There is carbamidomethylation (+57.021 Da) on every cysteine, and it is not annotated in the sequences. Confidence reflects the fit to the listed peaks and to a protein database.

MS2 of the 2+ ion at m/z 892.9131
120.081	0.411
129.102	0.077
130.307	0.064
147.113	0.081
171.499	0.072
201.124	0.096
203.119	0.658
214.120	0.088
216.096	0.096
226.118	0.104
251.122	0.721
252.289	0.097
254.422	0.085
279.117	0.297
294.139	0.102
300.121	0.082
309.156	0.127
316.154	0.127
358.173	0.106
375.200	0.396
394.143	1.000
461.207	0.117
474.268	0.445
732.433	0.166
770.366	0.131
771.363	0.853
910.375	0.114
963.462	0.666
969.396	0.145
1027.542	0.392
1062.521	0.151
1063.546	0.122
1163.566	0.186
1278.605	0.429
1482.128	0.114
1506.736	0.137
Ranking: {"FMDLDTVTCEVVNNK": "99%"}
PTMs: only the fixed ones | Error: -0.2 ppm | Bond coverage: 9 of 14 | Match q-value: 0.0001 | Precursor neutral mass: 1783.812 Da | Residues the ladder does not order: F1-M2, T8-V11
Peaks accounted for:
  120.081 imm. F
  129.102 y1-H2O
  147.113 y1
  201.124 internal-TV
  214.120 internal-VN
  251.122 a2
  279.117 b2
  316.154 internal-DTV
  358.173 y3-NH3
  375.200 y3
  394.143 b3
  474.268 y4
  963.462 y8
  1062.521 y9
  1163.566 y10
  1278.605 y11

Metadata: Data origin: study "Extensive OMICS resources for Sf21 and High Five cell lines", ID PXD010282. Organisms in this study: Spodoptera frugiperda and Trichoplusia ni. Experimental condition: strain: High Five; material: cells; extract: tryptic peptides, high pH reversed-phase prefractionated; method: MaxQuant Andromeda peak list, HCD FTMS. The proteins were cleaved with trypsin. Note that fragments of known charge are reported as if singly charged.